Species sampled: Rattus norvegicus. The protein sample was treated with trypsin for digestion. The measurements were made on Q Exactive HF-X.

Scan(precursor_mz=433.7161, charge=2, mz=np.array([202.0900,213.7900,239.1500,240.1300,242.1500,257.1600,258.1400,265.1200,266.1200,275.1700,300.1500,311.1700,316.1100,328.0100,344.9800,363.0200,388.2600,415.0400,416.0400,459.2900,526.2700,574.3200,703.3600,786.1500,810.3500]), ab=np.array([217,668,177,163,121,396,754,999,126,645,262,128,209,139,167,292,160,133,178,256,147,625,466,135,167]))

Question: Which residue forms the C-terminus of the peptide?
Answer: Lysine (K)

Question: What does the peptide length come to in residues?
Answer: Residues: 7.

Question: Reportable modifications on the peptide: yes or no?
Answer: No modification to report.

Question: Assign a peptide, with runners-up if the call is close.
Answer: {"YEDAIQK": "99%"}

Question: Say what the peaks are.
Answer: 275.17 -> y2+; 388.26 -> y3+; 459.29 -> y4+; 574.32 -> y5+; 703.36 -> y6+; 257.16 -> y2-H2O+; 258.14 -> y2-NH3+; 265.12 -> a2+; 242.15 -> int(IQ)